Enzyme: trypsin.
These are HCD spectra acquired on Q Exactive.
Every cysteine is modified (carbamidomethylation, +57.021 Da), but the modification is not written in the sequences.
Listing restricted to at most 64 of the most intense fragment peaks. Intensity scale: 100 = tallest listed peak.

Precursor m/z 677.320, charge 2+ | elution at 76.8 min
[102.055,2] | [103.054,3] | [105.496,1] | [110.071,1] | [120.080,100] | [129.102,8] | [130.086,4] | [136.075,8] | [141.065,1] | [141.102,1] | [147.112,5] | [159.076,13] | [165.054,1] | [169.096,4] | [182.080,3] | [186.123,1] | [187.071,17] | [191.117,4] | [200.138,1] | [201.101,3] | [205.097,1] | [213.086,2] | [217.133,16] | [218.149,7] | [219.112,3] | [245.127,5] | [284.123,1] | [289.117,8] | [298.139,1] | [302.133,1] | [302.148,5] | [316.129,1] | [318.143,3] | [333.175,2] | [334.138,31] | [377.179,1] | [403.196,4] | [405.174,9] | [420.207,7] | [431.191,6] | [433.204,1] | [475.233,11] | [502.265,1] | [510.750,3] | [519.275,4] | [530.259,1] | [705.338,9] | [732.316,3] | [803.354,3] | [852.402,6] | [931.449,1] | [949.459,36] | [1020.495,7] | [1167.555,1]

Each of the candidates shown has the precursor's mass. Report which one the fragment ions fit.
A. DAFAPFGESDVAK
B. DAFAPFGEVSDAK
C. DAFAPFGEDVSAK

Answer: B
How many b and y ions match? 13 for A, 15 for B and 13 for C.

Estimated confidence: 0.99
Fragment matches: y_1 +K 147.11; y_2 +A 218.15; y_3 +D 333.18; y_4 +S 420.21; y_5 +V 519.28; y_7 +GE 705.34; y_8 +F 852.40; y_9 +P 949.46; y_9^2+ 475.23; y_10 +A 1020.50; y_10^2+ 510.75; y_11 +F 1167.56; b_2 +DA 187.07; b_3 +F 334.14; b_4 +A 405.17; y_1-H2O 129.10; y_1-NH3 130.09; y_2-H2O 200.14; y_9-H2O 931.45; b_3-H2O 316.13; a_2 159.08; a_4 377.18; internal-AP-CO 141.10; internal-AP 169.10; internal-AF-CO 191.12; internal-FG 205.10; internal-PF-CO 217.13; internal-AF 219.11; internal-PF 245.13; internal-VSD-H2O 284.12; internal-VSD 302.13; internal-PFG 302.15; internal-PFGE 431.19; internal-FGEV 433.20; internal-PFGEV 530.26; immonium E 102.06; immonium F 120.08